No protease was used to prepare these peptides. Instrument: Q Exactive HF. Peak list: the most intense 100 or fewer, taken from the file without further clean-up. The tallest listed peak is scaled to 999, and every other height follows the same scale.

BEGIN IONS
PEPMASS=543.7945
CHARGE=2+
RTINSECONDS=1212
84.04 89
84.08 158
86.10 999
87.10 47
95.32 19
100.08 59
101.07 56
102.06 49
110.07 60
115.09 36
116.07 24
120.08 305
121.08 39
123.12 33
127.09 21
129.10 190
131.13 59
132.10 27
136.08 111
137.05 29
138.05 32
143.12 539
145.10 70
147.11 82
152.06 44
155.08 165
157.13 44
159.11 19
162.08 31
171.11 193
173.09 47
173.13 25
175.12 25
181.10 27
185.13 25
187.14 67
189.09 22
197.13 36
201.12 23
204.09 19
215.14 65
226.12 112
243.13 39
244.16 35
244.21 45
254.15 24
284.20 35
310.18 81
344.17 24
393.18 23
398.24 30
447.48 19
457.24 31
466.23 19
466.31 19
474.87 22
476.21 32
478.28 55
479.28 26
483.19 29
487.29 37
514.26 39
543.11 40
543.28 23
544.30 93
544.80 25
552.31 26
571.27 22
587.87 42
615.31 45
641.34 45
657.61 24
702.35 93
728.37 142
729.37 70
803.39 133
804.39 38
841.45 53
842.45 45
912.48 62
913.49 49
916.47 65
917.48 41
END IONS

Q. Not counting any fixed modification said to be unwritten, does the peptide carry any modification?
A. No, nothing to report.

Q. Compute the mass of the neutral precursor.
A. Result 1085.574 Da; calc: (m/z − 1.00728) × 2.

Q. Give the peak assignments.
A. y(1) +K 147.11, y(2) +Y 310.18, y(3) +F 457.24, y(4) +G 514.26, y(5) +T 615.31, y(6) +S 702.35, y(7) +T 803.39, y(8) +L 916.47, b(2) +GI 171.11, b(3) +L 284.20, y(1)-H2O 129.10, a(2) 143.12, internal LT-CO 187.14, internal TS 189.09, internal LT-H2O 197.13, internal LT 215.14, internal STGF 393.18, imm(K-NH3) 84.08, imm(L/I) 86.10, imm(F) 120.08, imm(Y) 136.08, imm(L/I) isotope 87.10, imm(F) isotope 121.08, y(7) isotope 804.39, y(8) isotope 917.48

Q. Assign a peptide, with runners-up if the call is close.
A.
1. GILTSTGFYK | 0.99

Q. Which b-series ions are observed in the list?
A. b2 and b3.